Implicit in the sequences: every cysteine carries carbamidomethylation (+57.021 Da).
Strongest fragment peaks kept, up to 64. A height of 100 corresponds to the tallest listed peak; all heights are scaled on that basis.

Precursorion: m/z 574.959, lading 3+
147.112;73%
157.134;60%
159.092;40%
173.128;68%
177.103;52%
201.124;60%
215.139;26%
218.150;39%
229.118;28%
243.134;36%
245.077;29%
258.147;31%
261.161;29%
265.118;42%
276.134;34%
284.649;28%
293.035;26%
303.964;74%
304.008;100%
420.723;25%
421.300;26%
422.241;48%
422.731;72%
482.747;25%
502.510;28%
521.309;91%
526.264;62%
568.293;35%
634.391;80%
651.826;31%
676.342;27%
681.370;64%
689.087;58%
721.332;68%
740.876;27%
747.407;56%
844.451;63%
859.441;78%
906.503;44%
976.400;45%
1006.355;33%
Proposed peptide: ALDELM(ox)DGDIIVFQK
Confidence: 90%
Chemical formula: C76H123N17O26S
Share of listed intensity explained: 23%
Cleavages seen: 5 of 14
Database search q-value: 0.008
Source protein: Ubiquitin carboxyl-terminal hydrolase 7 (USP7, A0AAA9RSD8)
Protein's organism: Bos taurus
Measured neutral mass: 1721.855 Da
Labelled peaks:
147.112;73% y1
157.134;60% a2
159.092;40% ?
173.128;68% ?
177.103;52% ?
201.124;60% ?
215.139;26% ?
218.150;39% ?
229.118;28% ?
243.134;36% ?
245.077;29% ?
258.147;31% y2-NH3
261.161;29% y4²⁺
265.118;42% ?
276.134;34% ?
284.649;28% ?
293.035;26% ?
303.964;74% ?
304.008;100% ?
420.723;25% ?
421.300;26% ?
422.241;48% y3
422.731;72% ?
482.747;25% ?
502.510;28% ?
521.309;91% y4
526.264;62% ?
568.293;35% ?
634.391;80% y5
651.826;31% ?
676.342;27% ?
681.370;64% ?
689.087;58% ?
721.332;68% ?
740.876;27% ?
747.407;56% ?
844.451;63% ?
859.441;78% ?
906.503;44% ?
976.400;45% b9
1006.355;33% ?

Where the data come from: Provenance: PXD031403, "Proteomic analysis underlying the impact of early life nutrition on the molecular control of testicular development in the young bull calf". The sample material stems from Bos taurus. Conditions of this sample: material: testes parenchyma. Proteolysis was carried out with trypsin. Spectra were recorded on Q Exactive using HCD fragmentation.